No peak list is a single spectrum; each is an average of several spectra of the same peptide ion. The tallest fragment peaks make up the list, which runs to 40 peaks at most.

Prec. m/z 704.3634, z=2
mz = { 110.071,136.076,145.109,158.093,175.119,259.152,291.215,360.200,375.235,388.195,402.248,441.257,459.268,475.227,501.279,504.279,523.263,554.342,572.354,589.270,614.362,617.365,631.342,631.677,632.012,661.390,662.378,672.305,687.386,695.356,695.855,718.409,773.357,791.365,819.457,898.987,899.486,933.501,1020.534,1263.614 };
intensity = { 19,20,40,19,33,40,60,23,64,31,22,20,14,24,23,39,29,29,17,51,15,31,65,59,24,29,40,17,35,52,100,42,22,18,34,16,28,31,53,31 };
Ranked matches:
* (itraq4)-NESNTTIELSR [99%]
Formula: C54[13C]3H98N17[15N]O23
Intensity explained: 56%
Stretches of unproven order: L9-S10
Assigned peaks: 145.11 tag ion, 158.09 y1-NH3, 175.12 y1, 259.15 b1, 360.20 a2, 375.24 y3, 388.20 b2, 475.23 b3, 504.28 y4, 589.27 b4, 617.37 y5, 672.31 b5-H2O, 695.36 precursor-H2O 2+, 695.86 precursor-NH3 2+, 718.41 y6, 773.36 b6-H2O, 791.37 b6, 819.46 y7, 933.50 y8, 1020.53 y9

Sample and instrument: Organism: Plasmodium falciparum. How were the ions fragmented? By HCD.